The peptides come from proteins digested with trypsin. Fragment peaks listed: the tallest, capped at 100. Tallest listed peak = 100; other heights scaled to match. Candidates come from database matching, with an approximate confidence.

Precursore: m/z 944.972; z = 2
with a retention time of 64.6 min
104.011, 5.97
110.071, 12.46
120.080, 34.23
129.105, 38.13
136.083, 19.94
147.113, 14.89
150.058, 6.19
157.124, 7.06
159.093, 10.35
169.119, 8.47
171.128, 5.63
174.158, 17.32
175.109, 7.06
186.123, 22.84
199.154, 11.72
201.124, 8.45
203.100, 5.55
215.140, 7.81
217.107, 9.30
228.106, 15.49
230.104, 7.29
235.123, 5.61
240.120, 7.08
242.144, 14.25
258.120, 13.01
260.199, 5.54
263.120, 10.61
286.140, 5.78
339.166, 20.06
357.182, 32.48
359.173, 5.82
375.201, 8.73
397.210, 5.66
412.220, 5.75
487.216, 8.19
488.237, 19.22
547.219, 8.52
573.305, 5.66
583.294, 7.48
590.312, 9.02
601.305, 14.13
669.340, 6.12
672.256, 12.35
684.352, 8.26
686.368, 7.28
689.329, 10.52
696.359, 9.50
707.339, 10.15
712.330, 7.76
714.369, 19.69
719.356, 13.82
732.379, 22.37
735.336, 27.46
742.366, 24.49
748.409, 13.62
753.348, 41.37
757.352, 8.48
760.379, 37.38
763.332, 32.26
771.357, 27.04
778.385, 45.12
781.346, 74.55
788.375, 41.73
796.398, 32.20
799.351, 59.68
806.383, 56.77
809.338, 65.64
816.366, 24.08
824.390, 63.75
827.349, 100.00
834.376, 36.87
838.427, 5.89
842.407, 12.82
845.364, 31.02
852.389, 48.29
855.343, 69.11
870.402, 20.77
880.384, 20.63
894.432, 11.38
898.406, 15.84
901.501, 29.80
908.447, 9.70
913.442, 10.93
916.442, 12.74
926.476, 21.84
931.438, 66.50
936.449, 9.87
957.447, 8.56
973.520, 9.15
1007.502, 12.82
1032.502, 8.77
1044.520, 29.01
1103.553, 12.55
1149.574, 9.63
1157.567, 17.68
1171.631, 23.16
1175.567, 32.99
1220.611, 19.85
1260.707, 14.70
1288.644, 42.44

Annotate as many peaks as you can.
y1 +K at 147.113; y2 +L at 260.199; y5 +NTD at 590.312; y6 +E at 719.356; y7 +D at 834.376; y8 +P at 931.438; y9 +L at 1044.520; y10 +M at 1175.567; y11 +I at 1288.644; b3 +ELN at 357.182; b5 +MI at 601.305; y7-H2O at 816.366; y8-H2O at 913.442; y10-H2O at 1157.567; b3-H2O at 339.166; b5-H2O at 583.294; a2 at 215.140; a5 at 573.305; parent-NH3^2+ at 936.449

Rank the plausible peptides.
ELNMIIMLPDENTDLK [almost certain]

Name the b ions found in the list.
b3 and b5.

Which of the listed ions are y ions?
y1, y2, y5, y6, y7, y8, y9, y10 and y11.

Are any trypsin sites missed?
The peptide contains none.

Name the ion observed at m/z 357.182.
The signal at m/z 357.182 is annotated b3: the first 3 residues (ELN), charge 1+.